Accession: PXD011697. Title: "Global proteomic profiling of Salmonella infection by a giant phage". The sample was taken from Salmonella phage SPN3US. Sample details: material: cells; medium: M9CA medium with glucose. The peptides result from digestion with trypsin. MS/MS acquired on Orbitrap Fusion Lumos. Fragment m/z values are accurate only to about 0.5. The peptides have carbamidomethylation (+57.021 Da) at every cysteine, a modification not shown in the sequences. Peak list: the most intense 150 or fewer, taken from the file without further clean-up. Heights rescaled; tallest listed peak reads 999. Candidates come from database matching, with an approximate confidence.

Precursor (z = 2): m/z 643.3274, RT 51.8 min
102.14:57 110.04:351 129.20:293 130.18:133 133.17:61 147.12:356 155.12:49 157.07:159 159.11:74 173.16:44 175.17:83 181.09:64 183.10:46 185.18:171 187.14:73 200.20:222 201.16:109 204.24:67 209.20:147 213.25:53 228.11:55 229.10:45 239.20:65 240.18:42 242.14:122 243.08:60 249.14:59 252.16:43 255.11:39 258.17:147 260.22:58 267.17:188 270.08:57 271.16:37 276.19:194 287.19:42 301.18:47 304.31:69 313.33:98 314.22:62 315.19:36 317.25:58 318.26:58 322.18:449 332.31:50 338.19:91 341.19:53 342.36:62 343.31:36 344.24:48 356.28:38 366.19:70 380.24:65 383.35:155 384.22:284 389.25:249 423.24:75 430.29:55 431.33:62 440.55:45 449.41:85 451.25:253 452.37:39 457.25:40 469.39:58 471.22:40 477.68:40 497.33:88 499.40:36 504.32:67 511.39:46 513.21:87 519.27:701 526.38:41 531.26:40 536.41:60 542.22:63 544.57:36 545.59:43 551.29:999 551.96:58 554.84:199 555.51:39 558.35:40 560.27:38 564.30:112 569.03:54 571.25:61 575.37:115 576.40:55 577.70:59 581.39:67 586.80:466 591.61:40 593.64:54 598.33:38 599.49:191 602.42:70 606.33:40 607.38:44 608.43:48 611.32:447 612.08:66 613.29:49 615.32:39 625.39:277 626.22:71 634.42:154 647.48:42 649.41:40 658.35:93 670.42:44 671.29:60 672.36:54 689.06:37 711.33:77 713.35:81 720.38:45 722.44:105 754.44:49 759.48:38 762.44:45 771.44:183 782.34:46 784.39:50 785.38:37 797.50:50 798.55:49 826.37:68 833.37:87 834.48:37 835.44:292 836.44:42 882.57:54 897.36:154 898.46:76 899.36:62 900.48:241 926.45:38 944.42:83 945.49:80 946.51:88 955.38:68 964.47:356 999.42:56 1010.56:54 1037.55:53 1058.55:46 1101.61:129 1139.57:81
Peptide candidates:
  IAHELM[+15.9949]ADLEK | 99%
Modifications: oxidation on M6
Molecular formula: C55H92N14O19S
Monoisotopic mass: 1284.6384 Da
Precursor error: +1.4 ppm
Share of listed intensity explained: 41%
Bond coverage: 10 of 10
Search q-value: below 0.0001
Observed mass: 1284.640 Da
Assigned peaks: 147.12 (y1); 276.19 (y2); 389.25 (y3); 504.32 (y4); 575.37 (y5); 722.44 (y6); 835.44 (y7); 964.47 (y8); 1101.61 (y9); 551.29 (y9(2+)); 586.80 (y10(2+)); 185.18 (b2); 322.18 (b3); 451.25 (b4); 564.30 (b5); 711.33 (b6); 782.34 (b7); 897.36 (b8); 449.41 (b8(2+)); 1010.56 (b9); 1139.57 (b10); 129.20 (y1-18); 258.17 (y2-18); 946.51 (y8-18); 157.07 (a2); 423.24 (a4); 634.42 (p-18(2+)); 110.04 (immonium H); 452.37 (b4+i); 576.40 (y5+i); 836.44 (y7+i); 898.46 (b8+i)